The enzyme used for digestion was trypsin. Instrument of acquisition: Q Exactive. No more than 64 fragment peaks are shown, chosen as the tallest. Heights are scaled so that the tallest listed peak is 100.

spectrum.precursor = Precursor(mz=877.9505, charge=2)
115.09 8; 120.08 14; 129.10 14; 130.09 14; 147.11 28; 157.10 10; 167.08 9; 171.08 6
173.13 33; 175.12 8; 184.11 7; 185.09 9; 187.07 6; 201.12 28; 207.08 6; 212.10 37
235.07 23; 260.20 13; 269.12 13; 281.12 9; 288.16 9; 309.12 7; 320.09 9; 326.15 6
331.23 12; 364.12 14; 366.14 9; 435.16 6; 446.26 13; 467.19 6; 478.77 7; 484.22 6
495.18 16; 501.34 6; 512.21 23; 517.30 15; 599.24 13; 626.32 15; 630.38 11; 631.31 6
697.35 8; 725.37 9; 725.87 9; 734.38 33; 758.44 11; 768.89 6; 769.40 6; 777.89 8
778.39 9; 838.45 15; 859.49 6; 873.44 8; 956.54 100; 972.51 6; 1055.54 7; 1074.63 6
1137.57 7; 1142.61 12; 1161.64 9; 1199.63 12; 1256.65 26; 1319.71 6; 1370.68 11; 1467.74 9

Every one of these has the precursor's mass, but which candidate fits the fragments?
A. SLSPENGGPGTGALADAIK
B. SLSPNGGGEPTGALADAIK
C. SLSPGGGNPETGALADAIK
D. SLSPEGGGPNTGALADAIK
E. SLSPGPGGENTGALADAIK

Option B. Per candidate, the matched b and y ions number 14 for A, 19 for B, 16 for C, 14 for D and 14 for E.

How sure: 0.99
Fragment matches: y10+ = 956.54 | int PN = 212.10 | y16++ = 734.38 | a2+ = 173.13 | y1+ = 147.11 | b2+ = 201.12 | y14+ = 1256.65 | int PNGGGE = 512.21 | y5+ = 517.30 | y1-NH3+ = 130.09 | y1-H2O+ = 129.10 | y4+ = 446.26 | int PNG = 269.12 | y2+ = 260.20 | y13+ = 1199.63 | y3+ = 331.23 | y12+ = 1142.61 | y6+ = 630.38 | y15+ = 1370.68 | y8+ = 758.44 | int SP-CO = 157.10 | b3+ = 288.16 | int SP = 185.09 | y17++ 13C = 778.39 | int SP-H2O = 167.08 | y16+ = 1467.74 | y16-NH3++ = 725.87 | y16-H2O++ = 725.37 | y17++ = 777.89 | int PN-CO = 184.11 | y10++ = 478.77 | int GE = 187.07 | y9+ = 859.49 | y17-H2O++ 13C = 769.40 | y17-H2O++ = 768.89 | int PNGG = 326.15